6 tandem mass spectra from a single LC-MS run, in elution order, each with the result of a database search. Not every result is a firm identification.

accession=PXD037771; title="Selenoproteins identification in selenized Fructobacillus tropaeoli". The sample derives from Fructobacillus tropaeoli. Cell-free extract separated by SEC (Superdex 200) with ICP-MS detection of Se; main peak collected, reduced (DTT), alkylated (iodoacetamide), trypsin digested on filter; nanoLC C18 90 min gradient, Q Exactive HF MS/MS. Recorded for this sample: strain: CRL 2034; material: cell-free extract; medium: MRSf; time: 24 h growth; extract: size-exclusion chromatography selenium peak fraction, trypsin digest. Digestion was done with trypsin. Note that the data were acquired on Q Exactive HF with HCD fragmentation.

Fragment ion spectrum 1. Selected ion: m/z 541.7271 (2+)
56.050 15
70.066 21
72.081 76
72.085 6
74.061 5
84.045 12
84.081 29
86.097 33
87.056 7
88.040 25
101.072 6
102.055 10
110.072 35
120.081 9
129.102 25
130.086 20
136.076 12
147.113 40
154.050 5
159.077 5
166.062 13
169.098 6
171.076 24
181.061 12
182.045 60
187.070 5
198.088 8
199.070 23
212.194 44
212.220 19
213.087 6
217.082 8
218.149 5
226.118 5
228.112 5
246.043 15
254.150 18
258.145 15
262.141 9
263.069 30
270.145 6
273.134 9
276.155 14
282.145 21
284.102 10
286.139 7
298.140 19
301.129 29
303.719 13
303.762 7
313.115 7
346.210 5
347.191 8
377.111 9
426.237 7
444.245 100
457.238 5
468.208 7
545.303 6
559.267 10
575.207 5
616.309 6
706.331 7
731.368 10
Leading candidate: DM(+15.99)NFDPAEK
Certainty: 99%
Theoretical neutral mass: 1081.4386 Da | Precursor mass error: +0.9 ppm
Assigned peaks:
immonium P	70.066
immonium E-H2O	84.045
immonium K-NH3	84.081
immonium N	87.056
a1	88.040
immonium E	102.055
immonium F	120.081
y1-H2O	129.102
y1-NH3	130.086
y1	147.113
b2-CH4SO	199.070
y2-H2O	258.145
b2	263.069
y2	276.155
int PAE	298.140
b3-CH4SO	313.115
y3	347.191
b3	377.111
y4-H2O	426.237
y4	444.245
y5	559.267
b5-CH4SO	575.207
y6	706.331

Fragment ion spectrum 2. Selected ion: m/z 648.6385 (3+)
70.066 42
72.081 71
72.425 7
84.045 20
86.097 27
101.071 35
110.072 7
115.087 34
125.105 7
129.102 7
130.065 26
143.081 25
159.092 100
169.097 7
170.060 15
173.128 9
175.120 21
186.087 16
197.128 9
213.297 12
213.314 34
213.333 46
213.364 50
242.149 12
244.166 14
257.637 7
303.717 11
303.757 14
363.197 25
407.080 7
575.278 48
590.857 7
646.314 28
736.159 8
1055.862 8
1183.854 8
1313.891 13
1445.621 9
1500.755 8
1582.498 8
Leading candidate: AAVADHFSQWGQAPDTSR
Certainty: 90%
Theoretical neutral mass: 1942.8922 Da | Precursor mass error: +0.8 ppm
Assigned peaks:
immonium P	70.066
immonium V	72.081
immonium Q-NH3	84.045
immonium Q	101.071
immonium H	110.072
a2	115.087
b2	143.081
immonium W	159.092
int AP	169.097
y1	175.120
int GQ	186.087
b3	242.149
y3	363.197
y5	575.278
y6	646.314

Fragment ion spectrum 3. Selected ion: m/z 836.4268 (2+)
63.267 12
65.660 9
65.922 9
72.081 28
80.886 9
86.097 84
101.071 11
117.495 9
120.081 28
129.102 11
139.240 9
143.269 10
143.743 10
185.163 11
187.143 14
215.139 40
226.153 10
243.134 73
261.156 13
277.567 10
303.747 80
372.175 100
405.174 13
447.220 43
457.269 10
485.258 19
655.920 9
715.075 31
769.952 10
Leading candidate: IEEIVGQEDLVGENK
Certainty: 90%
Theoretical neutral mass: 1670.8363 Da | Precursor mass error: +1.6 ppm
Assigned peaks:
immonium V	72.081
immonium L/I	86.097
immonium Q	101.071
y1-H2O	129.102
a2	215.139
b2	243.134
y2	261.156
b3	372.175
y4	447.220
a4	457.269
b4	485.258

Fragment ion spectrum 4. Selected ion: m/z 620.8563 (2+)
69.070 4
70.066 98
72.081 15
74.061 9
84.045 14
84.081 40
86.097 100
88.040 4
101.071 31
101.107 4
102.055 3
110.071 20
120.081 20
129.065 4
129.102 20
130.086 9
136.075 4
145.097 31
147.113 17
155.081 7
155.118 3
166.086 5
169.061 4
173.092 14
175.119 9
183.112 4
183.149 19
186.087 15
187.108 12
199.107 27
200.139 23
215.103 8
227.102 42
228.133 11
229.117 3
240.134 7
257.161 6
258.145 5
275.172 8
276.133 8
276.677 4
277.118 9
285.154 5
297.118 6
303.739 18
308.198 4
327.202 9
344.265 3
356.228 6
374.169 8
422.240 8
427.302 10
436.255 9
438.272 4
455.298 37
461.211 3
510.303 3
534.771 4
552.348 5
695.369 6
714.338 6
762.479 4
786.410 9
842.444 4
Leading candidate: KQVVPPLQGQF
Certainty: 99%
Theoretical neutral mass: 1239.6976 Da | Precursor mass error: +0.4 ppm
Assigned peaks:
immonium P	70.066
immonium V	72.081
immonium Q-NH3	84.045
immonium K-NH3	84.081
immonium L/I	86.097
immonium Q	101.071
a1	101.107
immonium F	120.081
y1	166.086
b2-NH3	240.134
b2	257.161
y2-H2O	276.133
b5++	276.677
y2-NH3	277.118
int PPL	308.198
int QVV	327.202
b3	356.228
a4	427.302
int PPLQ	436.255
b4-NH3	438.272
b4	455.298
y4-H2O	461.211
b5	552.348
b7	762.479
y7	786.410

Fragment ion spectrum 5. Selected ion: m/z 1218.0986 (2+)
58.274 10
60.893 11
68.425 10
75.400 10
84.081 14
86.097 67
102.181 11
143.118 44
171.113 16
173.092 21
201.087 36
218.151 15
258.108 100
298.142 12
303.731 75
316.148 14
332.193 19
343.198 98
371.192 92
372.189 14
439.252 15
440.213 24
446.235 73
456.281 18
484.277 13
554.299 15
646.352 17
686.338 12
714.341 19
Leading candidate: AEGIIDSITATAQTNSDTTVNNAK
Certainty: 90%
Theoretical neutral mass: 2434.1823 Da | Precursor mass error: +0.1 ppm
Assigned peaks:
immonium K-NH3	84.081
immonium L/I	86.097
int GI-CO	143.118
int GI	171.113
a2	173.092
b2	201.087
y2	218.151
b3	258.108
int IDS-H2O	298.142
int IDS	316.148
y3	332.193
a4	343.198
b4	371.192
int ATAQ	372.189
y4	446.235
a5	456.281
b5	484.277
y6	646.352
b7	686.338

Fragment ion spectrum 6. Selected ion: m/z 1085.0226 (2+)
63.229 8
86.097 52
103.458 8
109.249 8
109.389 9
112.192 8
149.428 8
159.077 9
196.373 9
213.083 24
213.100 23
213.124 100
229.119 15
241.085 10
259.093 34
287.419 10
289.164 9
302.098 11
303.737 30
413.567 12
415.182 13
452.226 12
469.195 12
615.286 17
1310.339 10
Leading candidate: EELDADINEALIVEYYNR
Certainty: 60%
Assigned peaks:
immonium L/I	86.097
b2-H2O	241.085
b2	259.093
y2	289.164
int DAD	302.098
int LDAD	415.182
y3	452.226
b4-H2O	469.195
y4	615.286